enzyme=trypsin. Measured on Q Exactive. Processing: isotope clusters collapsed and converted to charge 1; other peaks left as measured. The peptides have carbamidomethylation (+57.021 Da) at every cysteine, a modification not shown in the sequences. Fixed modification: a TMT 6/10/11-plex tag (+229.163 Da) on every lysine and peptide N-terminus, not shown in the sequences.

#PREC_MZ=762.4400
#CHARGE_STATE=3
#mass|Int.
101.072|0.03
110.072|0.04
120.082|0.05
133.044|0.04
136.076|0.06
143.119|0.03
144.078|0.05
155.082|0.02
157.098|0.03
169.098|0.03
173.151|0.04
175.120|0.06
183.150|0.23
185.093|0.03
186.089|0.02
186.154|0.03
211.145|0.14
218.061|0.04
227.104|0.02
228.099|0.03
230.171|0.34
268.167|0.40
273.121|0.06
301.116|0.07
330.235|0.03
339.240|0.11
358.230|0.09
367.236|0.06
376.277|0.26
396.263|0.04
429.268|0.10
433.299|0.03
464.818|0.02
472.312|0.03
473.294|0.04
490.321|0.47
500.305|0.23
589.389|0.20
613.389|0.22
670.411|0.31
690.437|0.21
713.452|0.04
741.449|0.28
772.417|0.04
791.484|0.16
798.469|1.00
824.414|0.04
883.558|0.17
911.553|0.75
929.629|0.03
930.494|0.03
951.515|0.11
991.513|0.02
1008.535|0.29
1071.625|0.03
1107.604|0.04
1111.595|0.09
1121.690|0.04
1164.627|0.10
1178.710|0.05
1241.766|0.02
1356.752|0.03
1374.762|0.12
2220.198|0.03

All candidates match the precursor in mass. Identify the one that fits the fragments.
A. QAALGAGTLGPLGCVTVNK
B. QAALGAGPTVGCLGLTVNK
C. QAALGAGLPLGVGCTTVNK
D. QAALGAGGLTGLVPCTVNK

C, that is, QAALGAGLPLGVGCTTVNK. Ion types: b and y; matched: 11 for A, 11 for B, 20 for C and 11 for D.

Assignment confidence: 99%
Peak identities: [(101.072, "Imm-Q"), (133.044, "Imm-C(cam)"), (157.098, "int(GV)"), (183.150, "int(LP-CO)"), (186.089, "int(GAG)"), (211.145, "int(LP)"), (218.061, "int(GC)"), (230.171, "tag ion"), (268.167, "int(GLP)"), (330.235, "a1"), (358.230, "b1"), (367.236, "int(PLGV)"), (376.277, "y1"), (429.268, "b2"), (472.312, "a3"), (473.294, "y2-NH3"), (490.321, "y2"), (500.305, "b3"), (589.389, "y3"), (613.389, "b4"), (670.411, "b5"), (690.437, "y4"), (713.452, "a6"), (741.449, "b6"), (791.484, "y5"), (798.469, "b7"), (883.558, "a8"), (911.553, "b8"), (951.515, "y6"), (991.513, "y7-NH3"), (1008.535, "y7"), (1107.604, "y8"), (1121.690, "b10"), (1164.627, "y9"), (1178.710, "b11"), (1356.752, "y11-H2O"), (1374.762, "y11")]